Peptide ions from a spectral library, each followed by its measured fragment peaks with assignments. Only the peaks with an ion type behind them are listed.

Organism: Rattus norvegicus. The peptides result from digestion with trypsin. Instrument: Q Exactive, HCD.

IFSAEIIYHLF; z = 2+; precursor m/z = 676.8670
159.08   104 "internal-SA",
223.16   134 "internal-HL-CO",
233.16   999 "a2",
235.11   87 "internal-FS",
251.15   352 "internal-HL",
261.16   348 "b2",
273.13   89 "internal-YH-CO",
279.17   67 "y2",
288.12   234 "internal-SAE",
301.13   407 "internal-YH",
314.17   80 "internal-AEI",
330.18   144 "b3-H2O",
348.19   108 "b3",
401.20   288 "internal-SAEI",
414.21   521 "internal-IYH",
416.23   505 "y3",
435.19   85 "internal-FSAE",
527.30   204 "internal-IIYH",
548.27   66 "b5",
579.29   300 "y4",
692.38   168 "y5",
805.46   95 "y6",
934.50   112 "y7",
1005.54   75 "y8",
1074.56   70 "b9",
1092.57   300 "y9"
Conf.: 99%

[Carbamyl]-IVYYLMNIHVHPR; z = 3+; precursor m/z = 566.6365
157.10   999 "b1",
175.12   208 "y1",
235.14   229 "internal-VY-CO",
246.09   120 "internal-MN",
249.16   200 "internal-YL-CO",
256.17   538 "b2",
263.14   211 "internal-VY",
272.17   708 "y2",
277.15   180 "internal-YL",
299.14   556 "internal-YY-CO",
323.18   119 "y5^2+",
327.13   458 "internal-YY",
359.17   132 "internal-LMN",
392.20   93 "y3-NH3",
409.23   647 "y3",
419.23   121 "b3",
426.20   148 "internal-VYY",
436.74   123 "y7^2+",
440.22   163 "internal-YYL",
502.27   350 "y8^2+",
508.30   544 "y4",
558.81   405 "y9^2+",
640.34   370 "y10^2+",
645.36   911 "y5",
721.87   247 "y11^2+",
758.44   362 "y6",
771.41   104 "y12^2+",
872.48   785 "y7",
1003.52   679 "y8",
1116.60   356 "y9",
1279.67   156 "y10"
Conf.: 90%